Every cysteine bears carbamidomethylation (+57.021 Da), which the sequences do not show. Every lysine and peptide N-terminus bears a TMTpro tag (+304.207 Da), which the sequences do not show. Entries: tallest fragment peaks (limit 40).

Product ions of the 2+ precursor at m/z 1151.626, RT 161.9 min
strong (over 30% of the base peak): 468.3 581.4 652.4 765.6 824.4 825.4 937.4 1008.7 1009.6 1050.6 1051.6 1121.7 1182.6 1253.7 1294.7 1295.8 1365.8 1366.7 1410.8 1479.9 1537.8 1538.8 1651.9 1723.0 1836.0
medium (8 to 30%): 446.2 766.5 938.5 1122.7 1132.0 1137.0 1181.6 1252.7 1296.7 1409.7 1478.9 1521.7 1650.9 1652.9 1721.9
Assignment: YLALQDLMLLSQYSPSR [0.99]
Modifications: only the fixed ones | Explained intensity: 58% | From protein: Nucleoporin NDC1 (NDC1, Q9BTX1) | Location: 329-345 | Species: Homo sapiens | Measured neutral mass: 2301.237 Da | Order taken from the database: S11-Y13, S14-R17
Peak assignments:
446.2 y4
824.4 y7
937.4 y8
1050.6 y9
1181.6 y10
1294.7 y11
1409.7 y12
1537.8 y13
1650.9 y14
1721.9 y15
468.3 b1
581.4 b2
652.4 b3
765.6 b4
1008.7 b6
1121.7 b7
1252.7 b8
1365.8 b9
1478.9 b10
766.5 b4 iso1
938.5 y8 iso1
1009.6 b6 iso1
1051.6 y9 iso1
1122.7 b7 iso1
1366.7 b9 iso1

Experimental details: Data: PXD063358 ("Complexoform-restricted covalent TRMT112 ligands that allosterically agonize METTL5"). Organism(s): Homo sapiens. Sample conditions: strain: Ramos; material: cells; extract: streptavidin enrichment of probe-labelled proteins (protein-directed ABPP); method: TMT multiplex, MS3, Orbitrap; multiplexed conditions: DMSO or competitors FWG-1A, FWG-1B, FWG-2A, FWG-2B (50 µM, 3 h) followed by alkyne probes FWG-3A, FWG-3B, FWG-4A, FWG-4B (10 µM, 1 h); fraction: 01. Peptides were generated by digestion with trypsin. Fragmentation | CID. MS2 resolution: low (0.5 m/z tolerance).